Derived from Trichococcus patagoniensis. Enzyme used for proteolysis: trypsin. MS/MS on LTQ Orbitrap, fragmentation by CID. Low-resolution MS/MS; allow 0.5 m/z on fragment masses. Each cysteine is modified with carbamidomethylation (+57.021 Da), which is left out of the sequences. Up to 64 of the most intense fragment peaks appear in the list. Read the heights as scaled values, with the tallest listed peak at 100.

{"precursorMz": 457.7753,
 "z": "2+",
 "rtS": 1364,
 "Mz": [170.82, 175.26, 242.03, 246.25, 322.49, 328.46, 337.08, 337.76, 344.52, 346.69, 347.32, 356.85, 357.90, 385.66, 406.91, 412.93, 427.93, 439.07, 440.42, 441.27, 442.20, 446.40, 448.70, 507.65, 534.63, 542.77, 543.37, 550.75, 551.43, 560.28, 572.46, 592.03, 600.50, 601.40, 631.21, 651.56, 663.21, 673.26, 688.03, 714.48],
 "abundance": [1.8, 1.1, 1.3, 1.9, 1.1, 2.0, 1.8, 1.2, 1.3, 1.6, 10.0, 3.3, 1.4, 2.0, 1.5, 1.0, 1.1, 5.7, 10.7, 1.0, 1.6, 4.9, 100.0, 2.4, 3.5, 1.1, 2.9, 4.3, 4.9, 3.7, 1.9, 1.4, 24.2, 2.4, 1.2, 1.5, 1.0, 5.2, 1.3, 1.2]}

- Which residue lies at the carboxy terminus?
  R, that is, arginine.

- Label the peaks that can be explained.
  448.70 p-H2O++
347.32 y3+
551.43 b5-NH3+
446.40 y4+
560.28 y5+
543.37 y5-NH3+
328.46 y6-H2O++

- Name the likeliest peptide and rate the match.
  QLLNVTAR
Confidence: 0.99

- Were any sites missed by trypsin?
  It has none.

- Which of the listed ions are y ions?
  y3, y4 and y5.

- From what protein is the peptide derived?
  SNF2 family DNA or RNA helicase (C8U37_10916, A0A2T5IKA2), residues 226 to 233.